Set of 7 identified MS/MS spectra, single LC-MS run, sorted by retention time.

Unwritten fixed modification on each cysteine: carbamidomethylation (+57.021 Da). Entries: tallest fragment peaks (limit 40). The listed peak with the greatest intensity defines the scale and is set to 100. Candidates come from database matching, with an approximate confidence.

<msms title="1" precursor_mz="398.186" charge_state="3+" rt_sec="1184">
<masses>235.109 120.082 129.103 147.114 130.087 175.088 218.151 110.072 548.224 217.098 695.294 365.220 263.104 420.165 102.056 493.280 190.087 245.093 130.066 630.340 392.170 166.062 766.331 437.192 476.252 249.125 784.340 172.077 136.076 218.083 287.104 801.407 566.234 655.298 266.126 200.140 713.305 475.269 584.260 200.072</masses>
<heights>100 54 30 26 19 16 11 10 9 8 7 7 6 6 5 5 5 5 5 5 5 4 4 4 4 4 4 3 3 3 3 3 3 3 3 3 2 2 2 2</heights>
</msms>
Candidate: DFEGNHQFAK - 99%
PTMs: none
Theoretical neutral mass: 1191.5309 Da
Bonds covered: 7 of 9
Species: Homo sapiens
Order taken from the database: D1-F2, G4-N5
Fragment assignments:
- y1+, 147.114
- y2+, 218.151
- y3+, 365.220
- y4+, 493.280
- y5+, 630.340
- y7+, 801.407
- b2+, 263.104
- y1-H2O+, 129.103
- y1-NH3+, 130.087
- y2-H2O+, 200.140
- y4-H2O+, 475.269
- y4-NH3+, 476.252
- b2-H2O+, 245.093
- a2+, 235.109
- int. HQ, 266.126
- int. GNHQ, 437.192
- Imm-E, 102.056
- Imm-H, 110.072
- Imm-F, 120.082

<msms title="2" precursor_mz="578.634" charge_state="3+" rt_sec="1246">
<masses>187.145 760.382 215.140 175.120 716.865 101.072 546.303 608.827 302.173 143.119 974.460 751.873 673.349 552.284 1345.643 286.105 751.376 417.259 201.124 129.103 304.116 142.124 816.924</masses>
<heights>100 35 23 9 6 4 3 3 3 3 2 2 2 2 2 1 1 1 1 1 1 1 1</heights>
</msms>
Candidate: TLSSELSQARDENKR - 99%
PTMs: none
Theoretical neutral mass: 1732.8704 Da
Bonds covered: 9 of 14
Species: Homo sapiens
Order taken from the database: S7-D11, N13-K14
Fragment assignments:
- y1+, 175.120
- y3+, 417.259
- y4+, 546.303
- y9++, 552.284
- y10++, 608.827
- y11++, 673.349
- y12++, 716.865
- y13++, 760.382
- y14++, 816.924
- b2+, 215.140
- b3+, 302.173
- y13-H2O++, 751.376
- y13-NH3++, 751.873
- a2+, 187.145
- int. LS, 201.124
- int. SSE-H2O, 286.105
- int. SSE, 304.116
- Imm-Q, 101.072

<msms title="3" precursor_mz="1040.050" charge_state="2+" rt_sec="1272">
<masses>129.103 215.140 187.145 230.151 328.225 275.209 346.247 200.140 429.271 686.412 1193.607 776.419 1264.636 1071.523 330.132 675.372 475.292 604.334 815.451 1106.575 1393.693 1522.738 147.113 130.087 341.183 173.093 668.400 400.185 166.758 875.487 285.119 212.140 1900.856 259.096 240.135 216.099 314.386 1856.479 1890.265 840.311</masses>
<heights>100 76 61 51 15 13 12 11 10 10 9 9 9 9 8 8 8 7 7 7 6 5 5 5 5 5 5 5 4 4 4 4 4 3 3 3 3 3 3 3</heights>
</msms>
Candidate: TLITKEEASGSSVTAEEAKK - 99%
PTMs: none
Theoretical neutral mass: 2078.0743 Da
Bonds covered: 16 of 19
Species: Homo sapiens
Order taken from the database: T1-L2, G10-S12
Fragment assignments:
- y1+, 147.113
- y2+, 275.209
- y3+, 346.247
- y4+, 475.292
- y5+, 604.334
- y6+, 675.372
- y7+, 776.419
- y8+, 875.487
- y11+, 1106.575
- y12+, 1193.607
- y13+, 1264.636
- y14+, 1393.693
- y15+, 1522.738
- b2+, 215.140
- b3+, 328.225
- b4+, 429.271
- b6+, 686.412
- b7+, 815.451
- y1-H2O+, 129.103
- y1-NH3+, 130.087
- b6-H2O+, 668.400
- a2+, 187.145
- int. TA, 173.093
- int. AK, 200.140
- int. TK-H2O, 212.140
- int. ASG, 216.099
- int. TK, 230.151
- int. EE, 259.096
- int. EEA, 330.132

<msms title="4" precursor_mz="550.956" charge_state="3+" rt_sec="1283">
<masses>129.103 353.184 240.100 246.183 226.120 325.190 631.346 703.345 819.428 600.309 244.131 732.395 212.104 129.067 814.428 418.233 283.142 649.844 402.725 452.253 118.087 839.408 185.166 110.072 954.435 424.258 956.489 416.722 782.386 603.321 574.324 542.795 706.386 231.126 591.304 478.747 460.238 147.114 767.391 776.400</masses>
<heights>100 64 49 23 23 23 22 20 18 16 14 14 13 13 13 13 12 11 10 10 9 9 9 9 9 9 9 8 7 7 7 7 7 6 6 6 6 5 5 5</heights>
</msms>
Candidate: (pyro)-QQLVDKHSTGGVGDKV - 99%
PTMs: cyclisation to pyroglutamate on the N-terminus
Theoretical neutral mass: 1649.8373 Da
Bonds covered: 12 of 15
Species: Homo sapiens
Order taken from the database: Q1-Q2, G11-V12, G13-D14
Fragment assignments:
- y1+, 118.087
- y2+, 246.183
- y4+, 418.233
- y6+, 574.324
- y7+, 631.346
- y8+, 732.395
- y9+, 819.428
- y10+, 956.489
- y10++, 478.747
- y11++, 542.795
- y12++, 600.309
- y13++, 649.844
- y14++, 706.386
- b2+, 240.100
- b3+, 353.184
- b4+, 452.253
- b7++, 416.722
- b8++, 460.238
- b14++, 703.345
- b15++, 767.391
- y12-H2O++, 591.304
- b7-H2O+, 814.428
- a2+, 212.104
- a3+, 325.190
- a4+, 424.258
- int. DK, 244.131
- Imm-H, 110.072

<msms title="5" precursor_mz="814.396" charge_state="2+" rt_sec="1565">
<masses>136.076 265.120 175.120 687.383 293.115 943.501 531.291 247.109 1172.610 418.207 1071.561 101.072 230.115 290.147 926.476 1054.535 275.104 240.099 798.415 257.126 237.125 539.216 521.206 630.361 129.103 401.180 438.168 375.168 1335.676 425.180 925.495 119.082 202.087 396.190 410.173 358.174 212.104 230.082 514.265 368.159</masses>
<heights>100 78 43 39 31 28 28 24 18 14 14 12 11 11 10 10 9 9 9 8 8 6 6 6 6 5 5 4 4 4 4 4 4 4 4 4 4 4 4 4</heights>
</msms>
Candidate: EYYTQQQGVLQDR - 99%
PTMs: none
Theoretical neutral mass: 1626.7638 Da
Bonds covered: 10 of 12
Species: Homo sapiens
Order taken from the database: E1-Y2
Fragment assignments:
- y1+, 175.120
- y2+, 290.147
- y3+, 418.207
- y4+, 531.291
- y5+, 630.361
- y6+, 687.383
- y8+, 943.501
- y9+, 1071.561
- y10+, 1172.610
- y11+, 1335.676
- b2+, 293.115
- y3-NH3+, 401.180
- y4-NH3+, 514.265
- y7-NH3+, 798.415
- y8-H2O+, 925.495
- y8-NH3+, 926.476
- y9-NH3+, 1054.535
- b2-H2O+, 275.104
- b3-H2O+, 438.168
- b4-H2O+, 539.216
- a2+, 265.120
- int. TQ-H2O, 212.104
- int. TQ, 230.115
- int. QQ, 257.126
- int. TQQ, 358.174
- Imm-Q, 101.072
- Imm-Y, 136.076

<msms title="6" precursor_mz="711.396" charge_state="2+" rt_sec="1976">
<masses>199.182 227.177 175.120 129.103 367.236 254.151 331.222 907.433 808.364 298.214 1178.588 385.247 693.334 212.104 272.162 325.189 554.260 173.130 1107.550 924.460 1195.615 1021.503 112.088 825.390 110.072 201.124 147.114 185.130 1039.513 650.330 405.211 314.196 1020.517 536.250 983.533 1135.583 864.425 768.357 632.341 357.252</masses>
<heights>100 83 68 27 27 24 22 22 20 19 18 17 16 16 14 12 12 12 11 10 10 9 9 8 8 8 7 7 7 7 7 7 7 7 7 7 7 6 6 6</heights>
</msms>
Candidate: ILASIVDSYERR - 99%
PTMs: none
Theoretical neutral mass: 1420.7674 Da
Bonds covered: 7 of 11
Species: Homo sapiens
Order taken from the database: D7-E10
Fragment assignments:
- y1+, 175.120
- y2+, 331.222
- y6+, 825.390
- y7+, 924.460
- y10+, 1195.615
- b2+, 227.177
- b3+, 298.214
- b4+, 385.247
- y2-NH3+, 314.196
- y5-NH3+, 693.334
- y6-NH3+, 808.364
- y7-NH3+, 907.433
- y8-NH3+, 1020.517
- y9-NH3+, 1107.550
- y10-NH3+, 1178.588
- b4-H2O+, 367.236
- a2+, 199.182
- a4+, 357.252
- int. SI-CO, 173.130
- int. LA, 185.130
- int. SI, 201.124
- int. LAS-H2O, 254.151
- int. LAS, 272.162
- int. SYER, 536.250
- Imm-R-NH3, 112.088

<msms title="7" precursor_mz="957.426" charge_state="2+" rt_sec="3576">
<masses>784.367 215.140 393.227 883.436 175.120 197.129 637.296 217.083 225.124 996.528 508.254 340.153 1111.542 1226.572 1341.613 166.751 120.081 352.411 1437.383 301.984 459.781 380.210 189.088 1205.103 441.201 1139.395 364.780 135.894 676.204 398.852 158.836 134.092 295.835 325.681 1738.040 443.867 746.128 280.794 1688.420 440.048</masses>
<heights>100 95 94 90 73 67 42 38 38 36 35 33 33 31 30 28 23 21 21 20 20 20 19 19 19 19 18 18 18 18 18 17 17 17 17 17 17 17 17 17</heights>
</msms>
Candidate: ELDTNDDDIVFEDFAR - 99%
PTMs: none
Theoretical neutral mass: 1912.8327 Da
Bonds covered: 10 of 15
Species: Homo sapiens
Order taken from the database: E1-N5, F14-A15
Fragment assignments:
- y1+, 175.120
- y3+, 393.227
- y4+, 508.254
- y5+, 637.296
- y6+, 784.367
- y7+, 883.436
- y8+, 996.528
- y9+, 1111.542
- y10+, 1226.572
- y11+, 1341.613
- b2-H2O+, 225.124
- b3-H2O+, 340.153
- b4-H2O+, 441.201
- a2+, 215.140
- int. DT-CO, 189.088
- int. DT, 217.083
- Imm-F, 120.081

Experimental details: The sample derives from Homo sapiens. Sample conditions: clinical group: histologically normal; time: adult; material: B cells; extract: basic reversed-phase peptide fractionation; method: basic reversed-phase fractionation, LTQ Orbitrap Velos; fraction: 08. Fragmentation: HCD.